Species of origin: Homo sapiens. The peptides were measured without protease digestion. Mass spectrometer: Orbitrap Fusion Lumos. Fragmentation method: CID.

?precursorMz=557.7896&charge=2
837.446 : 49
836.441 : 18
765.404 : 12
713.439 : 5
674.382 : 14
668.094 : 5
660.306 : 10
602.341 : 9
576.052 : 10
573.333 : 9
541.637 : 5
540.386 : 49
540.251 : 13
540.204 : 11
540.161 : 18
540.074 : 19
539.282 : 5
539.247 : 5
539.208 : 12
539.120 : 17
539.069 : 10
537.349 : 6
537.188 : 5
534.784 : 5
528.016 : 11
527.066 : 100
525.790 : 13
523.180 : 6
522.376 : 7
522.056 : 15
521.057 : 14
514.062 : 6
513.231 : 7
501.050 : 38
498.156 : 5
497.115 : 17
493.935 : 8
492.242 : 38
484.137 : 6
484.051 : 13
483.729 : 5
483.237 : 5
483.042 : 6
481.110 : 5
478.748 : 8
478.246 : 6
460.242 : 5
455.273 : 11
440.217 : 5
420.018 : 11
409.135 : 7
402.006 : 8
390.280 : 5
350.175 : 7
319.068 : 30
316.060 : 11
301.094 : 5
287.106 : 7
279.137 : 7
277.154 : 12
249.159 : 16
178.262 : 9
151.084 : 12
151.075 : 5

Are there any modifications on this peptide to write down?
Yes. Modification list: oxidation on M8.

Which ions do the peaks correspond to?
  279.137 y2
  350.175 y3
  455.273 b4
  483.237 b8-H2O²⁺
  483.729 b8-NH3²⁺
  492.242 b8²⁺
  525.790 precursor-CH4SO²⁺
  602.341 b5
  660.306 y5
  765.404 b6
  836.441 b7

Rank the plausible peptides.
1. RQGIFYAM(ox)L, secure, 99%

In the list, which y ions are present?
y2, y3 and y5.